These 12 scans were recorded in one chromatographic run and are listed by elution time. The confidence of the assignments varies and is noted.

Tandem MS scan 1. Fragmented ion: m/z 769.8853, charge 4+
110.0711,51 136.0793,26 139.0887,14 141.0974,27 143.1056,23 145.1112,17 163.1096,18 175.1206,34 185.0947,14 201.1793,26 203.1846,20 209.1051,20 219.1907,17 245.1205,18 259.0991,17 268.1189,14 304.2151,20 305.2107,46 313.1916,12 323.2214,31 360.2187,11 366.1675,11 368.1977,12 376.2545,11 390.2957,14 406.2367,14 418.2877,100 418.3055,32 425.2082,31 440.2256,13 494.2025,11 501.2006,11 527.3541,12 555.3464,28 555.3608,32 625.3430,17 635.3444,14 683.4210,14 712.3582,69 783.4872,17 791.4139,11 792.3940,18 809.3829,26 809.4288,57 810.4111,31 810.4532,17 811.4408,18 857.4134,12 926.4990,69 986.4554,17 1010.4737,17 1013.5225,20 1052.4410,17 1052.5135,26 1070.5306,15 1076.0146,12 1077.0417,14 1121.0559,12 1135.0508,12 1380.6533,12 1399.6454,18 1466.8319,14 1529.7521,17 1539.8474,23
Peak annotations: H immonium 110.0711; y1 175.1206; y2-NH3 245.1205; a1 390.2957; b5++ 406.2367; y3 425.2082; a2 527.3541; b2 555.3608; b4 683.4210; y6 712.3582; y7-H2O 791.4139; y7-NH3 792.3940; y7 809.4288; b6 926.4990; y17-H2O++ 1010.4737; y9 1052.5135; y18++ 1076.0146
Likeliest peptide: [+304.2054]-IHAGQDIEQNRETLDNEPSTVYSR (confidence 90%)
Molecular formula: C122[13C]7H206N39[15N]O47
Monoisotopic mass: 3075.5164 Da
Mass error: -1.4 ppm
Bond coverage: 9 of 23
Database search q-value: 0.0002
Protein match: Protein KAKU4 (Ahy_B08g089639, A0A444XYE4)
Position in protein: 484-507
Precursor neutral mass: 3075.512 Da

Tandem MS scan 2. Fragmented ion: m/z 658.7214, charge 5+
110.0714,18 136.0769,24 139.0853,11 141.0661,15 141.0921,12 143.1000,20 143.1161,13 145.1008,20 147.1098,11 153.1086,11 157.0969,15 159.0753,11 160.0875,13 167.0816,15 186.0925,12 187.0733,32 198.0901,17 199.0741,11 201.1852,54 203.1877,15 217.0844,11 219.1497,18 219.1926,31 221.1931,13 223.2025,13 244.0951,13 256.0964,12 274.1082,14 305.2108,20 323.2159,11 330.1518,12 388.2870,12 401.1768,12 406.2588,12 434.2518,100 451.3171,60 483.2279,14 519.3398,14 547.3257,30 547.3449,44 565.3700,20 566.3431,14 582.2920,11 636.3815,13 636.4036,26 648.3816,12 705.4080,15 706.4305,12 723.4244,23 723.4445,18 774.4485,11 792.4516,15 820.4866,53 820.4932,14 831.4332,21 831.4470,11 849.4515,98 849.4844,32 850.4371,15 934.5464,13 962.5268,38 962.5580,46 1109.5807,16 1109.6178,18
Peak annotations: int(TG-H2O) 141.0661; int(VG) 157.0969; int(TG) 159.0753; int(GE) 187.0733; int(ES-H2O) 199.0741; int(ES) 217.0844; int(GEG) 244.0951; intact tag 305.2108; a1 406.2588; b1 434.2518; y1 451.3171; a2 519.3398; b2 547.3449; y2 565.3700; y3 636.4036; b3 648.3816; b4 705.4080; y4 723.4244; b5 792.4516; y5 820.4866; b6-H2O 831.4470; b6 849.4515; b7 962.5580; b8 1109.6178
Likeliest peptide: [+304.2054]-EITGSGIFVGEGESDASEAGSANPSANK[+304.2054] (confidence 90%)
Molecular formula: C124[13C]14H221N37[15N]2O53
Monoisotopic mass: 3288.6207 Da
Mass error: -15.2 ppm
Bond coverage: 13 of 27
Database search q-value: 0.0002
Precursor neutral mass: 3288.571 Da

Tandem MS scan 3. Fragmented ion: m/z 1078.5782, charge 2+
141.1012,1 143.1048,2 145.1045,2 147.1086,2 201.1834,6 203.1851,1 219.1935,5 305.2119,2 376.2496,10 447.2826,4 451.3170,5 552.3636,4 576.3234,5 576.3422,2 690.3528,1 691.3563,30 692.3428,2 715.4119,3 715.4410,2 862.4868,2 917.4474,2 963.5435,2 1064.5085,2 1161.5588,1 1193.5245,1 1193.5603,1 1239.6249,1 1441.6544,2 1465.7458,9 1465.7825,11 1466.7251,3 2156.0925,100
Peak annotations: intact tag 305.2119; b1 376.2496; b2 447.2826; y1 451.3170; y2 552.3636; b3 576.3234; b4 691.3563; y3 715.4410; y4 862.4868; b6 917.4474; y5 963.5435; b7 1064.5085; b8 1193.5603; b10 1441.6544; y9 1465.7458; prec 2156.0925
Likeliest peptide: [+304.2054]-AAEDPEFETFYTK[+304.2054] (confidence 99%)
Molecular formula: C85[13C]14H146N20[15N]2O31
Monoisotopic mass: 2155.0935 Da
Mass error: +22.4 ppm
Bond coverage: 11 of 12
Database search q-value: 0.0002
Precursor neutral mass: 2155.142 Da

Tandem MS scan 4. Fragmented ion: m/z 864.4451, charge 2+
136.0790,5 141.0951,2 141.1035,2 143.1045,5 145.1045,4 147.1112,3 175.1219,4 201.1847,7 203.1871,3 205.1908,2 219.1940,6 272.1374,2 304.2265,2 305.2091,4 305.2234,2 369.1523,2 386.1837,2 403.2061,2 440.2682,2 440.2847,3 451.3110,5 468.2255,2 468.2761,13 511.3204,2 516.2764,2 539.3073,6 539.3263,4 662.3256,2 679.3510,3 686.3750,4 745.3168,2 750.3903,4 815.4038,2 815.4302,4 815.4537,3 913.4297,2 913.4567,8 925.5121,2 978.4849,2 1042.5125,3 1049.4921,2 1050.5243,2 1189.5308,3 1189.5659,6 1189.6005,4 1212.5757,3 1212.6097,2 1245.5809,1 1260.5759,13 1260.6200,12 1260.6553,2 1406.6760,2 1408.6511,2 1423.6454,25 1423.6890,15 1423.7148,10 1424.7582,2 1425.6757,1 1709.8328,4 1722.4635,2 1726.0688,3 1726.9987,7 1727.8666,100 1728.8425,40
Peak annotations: y1 175.1219; y2-NH3 272.1374; y3-NH3 386.1837; y3 403.2061; a1 440.2847; b1 468.2761; a2 511.3204; b2 539.3073; y5-NH3 662.3256; y5 679.3510; b3 686.3750; y6 750.3903; b4 815.4302; y7 913.4567; b5 978.4849; y8 1042.5125; y9 1189.5659; b7 1212.5757; y10 1260.6200; prec 1727.8666
Likeliest peptide: [+304.2054]-YAFEYAYLNNR (confidence 99%)
Molecular formula: C74[13C]7H114N19[15N]O22
Monoisotopic mass: 1726.8622 Da
Mass error: +7.8 ppm
Bond coverage: 9 of 10
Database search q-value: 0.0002
Precursor neutral mass: 1726.876 Da

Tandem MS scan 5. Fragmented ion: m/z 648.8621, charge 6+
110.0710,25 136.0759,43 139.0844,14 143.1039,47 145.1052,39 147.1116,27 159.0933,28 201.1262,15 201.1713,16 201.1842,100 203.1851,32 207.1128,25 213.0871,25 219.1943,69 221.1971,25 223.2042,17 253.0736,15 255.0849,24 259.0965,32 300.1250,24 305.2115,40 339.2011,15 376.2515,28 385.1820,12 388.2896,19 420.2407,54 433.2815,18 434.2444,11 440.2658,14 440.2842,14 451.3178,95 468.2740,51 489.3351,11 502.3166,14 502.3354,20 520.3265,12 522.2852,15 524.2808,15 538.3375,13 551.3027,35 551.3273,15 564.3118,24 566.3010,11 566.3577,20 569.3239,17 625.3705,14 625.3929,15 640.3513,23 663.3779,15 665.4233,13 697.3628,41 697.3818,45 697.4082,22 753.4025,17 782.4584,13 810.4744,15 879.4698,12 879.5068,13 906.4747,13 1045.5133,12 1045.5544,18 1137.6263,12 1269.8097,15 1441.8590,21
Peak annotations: Y immonium 136.0759; intact tag 305.2115; a1 440.2842; y1 451.3178; b1 468.2740; b2-H2O 551.3027; b2 569.3239; b3 640.3513; b4 697.3818; b9++ 782.4584; b5 810.4744; b15-H2O++ 1045.5544; y6 1269.8097; y8 1441.8590
Likeliest peptide: [+304.2054]-YTAGISFSK[+304.2054]PDSSASIILGDK[+304.2054]GDTIK[+304.2054] (confidence 90%)
Molecular formula: C146[13C]28H287N41[15N]4O53
Monoisotopic mass: 3887.1967 Da
Mass error: -17.4 ppm
Bond coverage: 9 of 25
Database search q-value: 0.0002
Precursor neutral mass: 3887.129 Da

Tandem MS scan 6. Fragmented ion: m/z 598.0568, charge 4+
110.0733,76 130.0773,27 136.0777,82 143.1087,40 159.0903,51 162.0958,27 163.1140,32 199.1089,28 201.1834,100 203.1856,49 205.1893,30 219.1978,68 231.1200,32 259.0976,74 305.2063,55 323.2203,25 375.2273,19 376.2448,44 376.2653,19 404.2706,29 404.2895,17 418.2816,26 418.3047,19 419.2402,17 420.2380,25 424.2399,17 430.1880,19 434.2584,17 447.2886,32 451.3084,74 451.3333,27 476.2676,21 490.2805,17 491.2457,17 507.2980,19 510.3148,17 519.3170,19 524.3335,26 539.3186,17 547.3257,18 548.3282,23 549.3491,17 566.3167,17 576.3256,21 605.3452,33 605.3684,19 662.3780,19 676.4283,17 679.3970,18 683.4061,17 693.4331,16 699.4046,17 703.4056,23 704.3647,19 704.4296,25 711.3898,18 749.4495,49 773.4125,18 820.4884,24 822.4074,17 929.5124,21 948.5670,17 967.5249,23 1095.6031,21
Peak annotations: H immonium 110.0733; y6++ 375.2273; b1 376.2448; b2 447.2886; y4-NH3 507.2980; y4 524.3335; a3 548.3282; b3 576.3256; y6 749.4495; b5-H2O 773.4125; y7 820.4884; y9 1095.6031
Likeliest peptide: [+304.2054]-AAEQSLDQFQFAPQHLVR (confidence 90%)
Molecular formula: C100[13C]7H165N30[15N]O31
Monoisotopic mass: 2388.2493 Da
Mass error: -21.4 ppm
Bond coverage: 7 of 17
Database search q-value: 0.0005
Precursor neutral mass: 2388.198 Da

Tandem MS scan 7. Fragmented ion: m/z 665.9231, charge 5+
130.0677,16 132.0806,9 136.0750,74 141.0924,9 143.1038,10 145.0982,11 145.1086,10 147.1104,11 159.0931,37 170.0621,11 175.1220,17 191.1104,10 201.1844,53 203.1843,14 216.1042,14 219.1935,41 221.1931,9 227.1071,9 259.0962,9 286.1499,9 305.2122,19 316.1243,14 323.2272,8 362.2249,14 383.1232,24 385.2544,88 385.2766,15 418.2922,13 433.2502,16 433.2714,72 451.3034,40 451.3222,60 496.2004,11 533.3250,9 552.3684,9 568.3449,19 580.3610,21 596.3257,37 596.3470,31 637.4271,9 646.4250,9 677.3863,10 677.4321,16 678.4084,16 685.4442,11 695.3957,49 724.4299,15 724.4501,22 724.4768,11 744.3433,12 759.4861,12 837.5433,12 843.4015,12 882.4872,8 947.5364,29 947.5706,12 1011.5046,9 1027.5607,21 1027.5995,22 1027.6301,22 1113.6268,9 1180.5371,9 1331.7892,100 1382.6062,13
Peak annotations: Y immonium 136.0750; W immonium 159.0931; intact tag 305.2122; b1 433.2714; y1 451.3222; a2 568.3449; y2 580.3610; b2 596.3257; b3-H2O 677.3863; b3 695.3957
Likeliest peptide: [+304.2054]-QYVWEADADSSSYVIREETDPEK[+304.2054] (confidence 60%)
Precursor neutral mass: 3324.579 Da

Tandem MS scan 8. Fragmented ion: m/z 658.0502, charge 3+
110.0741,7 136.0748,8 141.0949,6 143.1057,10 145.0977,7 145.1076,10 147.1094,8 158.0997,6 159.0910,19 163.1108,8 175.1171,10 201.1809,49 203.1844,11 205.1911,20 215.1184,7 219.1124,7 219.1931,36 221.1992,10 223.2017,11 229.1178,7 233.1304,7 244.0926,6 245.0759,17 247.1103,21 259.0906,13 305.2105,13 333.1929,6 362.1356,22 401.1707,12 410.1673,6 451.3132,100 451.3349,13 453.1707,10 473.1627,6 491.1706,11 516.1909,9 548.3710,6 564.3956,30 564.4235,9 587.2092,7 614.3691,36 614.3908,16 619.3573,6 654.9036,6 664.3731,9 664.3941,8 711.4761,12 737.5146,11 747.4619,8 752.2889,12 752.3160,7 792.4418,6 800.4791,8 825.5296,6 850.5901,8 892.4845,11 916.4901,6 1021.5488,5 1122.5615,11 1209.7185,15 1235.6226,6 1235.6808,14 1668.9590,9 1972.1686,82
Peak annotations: y1 175.1171; intact tag 305.2105; y3 333.1929; b6++ 654.9036; y6 664.3731; b1 737.5146; b2 850.5901; y8 892.4845; y9 1021.5488; y10 1122.5615; b5 1209.7185; y11 1235.6808; prec 1972.1686
Likeliest peptide: [+304.2054]-K[+304.2054]LTEEVFAITGR (confidence 90%)
Molecular formula: C75[13C]14H150N22[15N]2O25
Monoisotopic mass: 1971.1614 Da
Mass error: -16.5 ppm
Bond coverage: 8 of 11
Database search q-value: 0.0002
Precursor neutral mass: 1971.129 Da

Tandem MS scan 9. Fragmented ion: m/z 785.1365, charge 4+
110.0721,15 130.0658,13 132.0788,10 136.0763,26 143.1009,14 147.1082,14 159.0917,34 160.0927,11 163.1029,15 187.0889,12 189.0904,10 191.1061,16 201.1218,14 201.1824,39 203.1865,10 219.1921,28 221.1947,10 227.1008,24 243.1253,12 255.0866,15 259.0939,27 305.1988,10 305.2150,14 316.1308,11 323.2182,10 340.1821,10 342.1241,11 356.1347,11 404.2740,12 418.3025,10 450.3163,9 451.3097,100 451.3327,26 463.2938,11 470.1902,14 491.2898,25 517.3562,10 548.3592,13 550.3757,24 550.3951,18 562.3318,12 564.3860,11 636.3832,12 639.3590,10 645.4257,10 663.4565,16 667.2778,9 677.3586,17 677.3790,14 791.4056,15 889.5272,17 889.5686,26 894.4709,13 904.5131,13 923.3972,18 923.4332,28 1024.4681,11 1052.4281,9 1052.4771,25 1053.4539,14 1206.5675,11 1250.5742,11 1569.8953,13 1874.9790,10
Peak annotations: W immonium 159.0917; intact tag 305.2150; y1 451.3097; a1 463.2938; int(PEEN) 470.1902; b1 491.2898; y2 550.3951; b2 562.3318; b3 677.3586; y5 889.5686; b5 923.4332; b6 1052.4771; b8 1250.5742
Likeliest peptide: [+304.2054]-WADMDEPTWEPEENVDPELVK[+304.2054] (confidence 90%)
Molecular formula: C126[13C]14H209N31[15N]2O46S
Monoisotopic mass: 3136.5161 Da
Mass error: +0.3 ppm
Bond coverage: 9 of 20
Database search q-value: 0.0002
Precursor neutral mass: 3136.517 Da

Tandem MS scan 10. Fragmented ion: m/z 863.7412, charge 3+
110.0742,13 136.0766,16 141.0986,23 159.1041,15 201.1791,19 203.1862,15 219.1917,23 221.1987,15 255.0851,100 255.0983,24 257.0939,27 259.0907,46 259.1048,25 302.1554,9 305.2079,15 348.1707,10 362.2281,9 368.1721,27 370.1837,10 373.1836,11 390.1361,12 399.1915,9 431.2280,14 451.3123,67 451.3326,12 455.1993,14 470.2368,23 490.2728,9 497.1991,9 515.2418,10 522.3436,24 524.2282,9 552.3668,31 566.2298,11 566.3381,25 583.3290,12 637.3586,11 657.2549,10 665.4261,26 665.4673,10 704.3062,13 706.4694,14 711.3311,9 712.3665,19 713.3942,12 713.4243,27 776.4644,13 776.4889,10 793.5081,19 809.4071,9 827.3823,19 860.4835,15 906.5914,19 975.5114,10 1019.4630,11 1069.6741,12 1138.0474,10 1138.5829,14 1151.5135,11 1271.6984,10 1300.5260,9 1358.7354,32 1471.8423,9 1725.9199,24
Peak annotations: y1 451.3123; y2 566.3381; y3 713.4243; y4 860.4835; y5 975.5114; y16++ 1138.0474
Likeliest peptide: [+42.0106]-ASNPPFQLEDQTDEDFFDK[+304.2054] (confidence 90%)
Molecular formula: C108[13C]7H165N26[15N]O41
Monoisotopic mass: 2588.1861 Da
Mass error: +6.0 ppm
Bond coverage: 6 of 18
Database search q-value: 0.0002
Protein match: Protein transport protein sec16 (Ahy_A01g002871, A0A445ES44)
Position in protein: 2-20
Precursor neutral mass: 2588.202 Da

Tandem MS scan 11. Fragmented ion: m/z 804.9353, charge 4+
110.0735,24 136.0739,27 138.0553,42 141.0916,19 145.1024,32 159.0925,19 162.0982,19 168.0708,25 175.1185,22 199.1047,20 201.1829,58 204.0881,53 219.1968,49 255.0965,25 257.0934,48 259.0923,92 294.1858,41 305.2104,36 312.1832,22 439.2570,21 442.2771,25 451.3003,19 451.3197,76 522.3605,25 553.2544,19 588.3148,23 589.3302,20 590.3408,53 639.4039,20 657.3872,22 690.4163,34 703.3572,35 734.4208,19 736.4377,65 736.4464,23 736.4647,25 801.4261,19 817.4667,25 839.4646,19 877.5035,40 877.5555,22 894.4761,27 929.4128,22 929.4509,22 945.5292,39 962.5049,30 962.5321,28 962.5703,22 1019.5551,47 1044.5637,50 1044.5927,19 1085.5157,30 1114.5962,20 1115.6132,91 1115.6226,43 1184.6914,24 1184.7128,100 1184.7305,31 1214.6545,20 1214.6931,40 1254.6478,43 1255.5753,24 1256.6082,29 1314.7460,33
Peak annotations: H immonium 110.0735; b1 442.2771; y1 451.3197; y3 639.4039; b10++ 657.3872; y4 736.4464; b14++ 894.4761; y6-NH3 945.5292; y6 962.5321; y7 1019.5551; b7 1044.5637; b8 1115.6132; b9 1214.6931; y10-H2O 1314.7460
Likeliest peptide: [+304.2054]-HSPTLFGAVVMIDDPLTVGPEPTSK[+304.2054] (confidence 90%)
Molecular formula: C131[13C]14H234N34[15N]2O43S
Monoisotopic mass: 3215.7362 Da
Mass error: -7.5 ppm
Bond coverage: 11 of 24
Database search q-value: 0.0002
Precursor neutral mass: 3215.712 Da

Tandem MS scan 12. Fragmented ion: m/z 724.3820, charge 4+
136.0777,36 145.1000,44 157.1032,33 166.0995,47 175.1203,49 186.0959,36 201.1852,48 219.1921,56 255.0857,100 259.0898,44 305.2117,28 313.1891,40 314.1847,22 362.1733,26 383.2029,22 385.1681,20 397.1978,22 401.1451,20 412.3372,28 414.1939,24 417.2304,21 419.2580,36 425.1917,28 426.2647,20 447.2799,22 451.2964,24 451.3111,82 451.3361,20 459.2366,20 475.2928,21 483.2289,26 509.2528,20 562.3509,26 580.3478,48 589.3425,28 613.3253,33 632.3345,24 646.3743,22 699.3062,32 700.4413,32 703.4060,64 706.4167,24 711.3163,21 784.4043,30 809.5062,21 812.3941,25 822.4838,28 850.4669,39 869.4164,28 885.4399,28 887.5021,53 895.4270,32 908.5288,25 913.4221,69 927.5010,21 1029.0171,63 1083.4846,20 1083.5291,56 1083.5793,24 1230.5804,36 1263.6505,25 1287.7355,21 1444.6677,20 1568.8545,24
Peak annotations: y1 175.1203; intact tag 305.2117; b1 419.2580; b4 646.3743; b5 703.4060; a6 822.4838; b6 850.4669; y8 887.5021; b10 1263.6505; y12 1287.7355
Likeliest peptide: [+304.2054]-NVAGGFLGQDMNVSSLIGQLIDVSR (confidence 90%)
Molecular formula: C118[13C]7H208N35[15N]O40S
Monoisotopic mass: 2893.5274 Da
Mass error: -9.9 ppm
Bond coverage: 8 of 24
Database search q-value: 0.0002
Protein match: Auxin transport protein BIG (Ahy_Scaffold8g108391, A0A444WN27)
Position in protein: 825-849
Precursor neutral mass: 2893.499 Da

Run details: The origin of the sample is Arachis hypogaea. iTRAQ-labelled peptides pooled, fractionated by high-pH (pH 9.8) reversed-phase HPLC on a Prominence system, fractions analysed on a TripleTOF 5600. Experimental condition: run type: fraction series; material: shell; extract: high-pH reversed-phase peptide fraction; itraq channels: mixed treatment conditions. For digestion, trypsin was used. Note that the instrument was TripleTOF 5600.